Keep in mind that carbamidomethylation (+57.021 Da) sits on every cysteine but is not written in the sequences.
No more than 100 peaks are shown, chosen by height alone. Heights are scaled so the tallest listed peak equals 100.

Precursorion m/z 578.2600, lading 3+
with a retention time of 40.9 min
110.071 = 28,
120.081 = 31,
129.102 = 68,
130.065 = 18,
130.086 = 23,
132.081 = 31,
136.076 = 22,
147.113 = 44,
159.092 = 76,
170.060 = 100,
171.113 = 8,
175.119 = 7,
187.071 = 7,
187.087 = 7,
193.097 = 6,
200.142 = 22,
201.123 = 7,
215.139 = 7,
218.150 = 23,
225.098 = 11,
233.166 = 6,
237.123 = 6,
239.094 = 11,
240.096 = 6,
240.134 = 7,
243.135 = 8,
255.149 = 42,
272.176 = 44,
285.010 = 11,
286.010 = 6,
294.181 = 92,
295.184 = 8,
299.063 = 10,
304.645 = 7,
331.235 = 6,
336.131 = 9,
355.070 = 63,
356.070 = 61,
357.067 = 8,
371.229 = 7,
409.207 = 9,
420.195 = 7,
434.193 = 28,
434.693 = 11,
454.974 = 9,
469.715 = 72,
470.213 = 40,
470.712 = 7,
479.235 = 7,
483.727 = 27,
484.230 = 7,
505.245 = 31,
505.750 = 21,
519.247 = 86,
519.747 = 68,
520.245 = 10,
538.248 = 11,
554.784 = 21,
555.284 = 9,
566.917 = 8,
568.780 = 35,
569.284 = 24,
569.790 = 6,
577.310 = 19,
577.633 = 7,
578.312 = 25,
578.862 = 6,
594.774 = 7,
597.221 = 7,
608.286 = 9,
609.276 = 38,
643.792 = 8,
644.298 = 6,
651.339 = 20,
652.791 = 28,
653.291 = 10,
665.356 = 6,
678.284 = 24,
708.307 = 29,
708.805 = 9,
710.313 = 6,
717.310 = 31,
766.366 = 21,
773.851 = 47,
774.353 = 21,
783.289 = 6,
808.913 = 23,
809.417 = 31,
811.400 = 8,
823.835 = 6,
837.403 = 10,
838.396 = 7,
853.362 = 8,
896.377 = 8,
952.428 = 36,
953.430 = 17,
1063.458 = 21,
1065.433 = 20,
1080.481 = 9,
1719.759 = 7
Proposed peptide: WLESHQDADIEDFK
P(correct): 90%
Next best: none found
Modifications: none
Chemical formula: C77H109N19O27
Theoretical neutral mass: 1731.7740 Da
Precursor error: -9.1 ppm
Matched intensity: 39%
Cleavages seen: 13 of 13
Protein match: Endoplasmic reticulum chaperone BiP (HSPA5, P11021)
Protein positions: 604-617
Organism: Homo sapiens
Precursor neutral mass: 1731.758 Da
Order not fixed by the main ion series: none
Peak assignments: 110.071 immonium H, 120.081 immonium F, 129.102 y1-H2O, 130.086 y1-NH3, 147.113 y1, 159.092 immonium W, 272.176 a2, 294.181 y2, 295.184 y2 13C, 409.207 y3, 538.248 y4, 609.276 y10(2+), 643.792 y11-H2O(2+), 644.298 y11-H2O(2+) 13C, 651.339 y5, 652.791 y11(2+), 653.291 y11(2+) 13C, 708.307 y12-H2O(2+), 708.805 y12-H2O(2+) 13C, 717.310 y12(2+), 766.366 y6, 773.851 y13(2+), 774.353 y13(2+) 13C, 837.403 y7, 896.377 b7, 952.428 y8, 953.430 y8 13C, 1063.458 y9-NH3, 1065.433 b9-NH3, 1080.481 y9

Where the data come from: Species of origin: Homo sapiens. Fragmentation = HCD.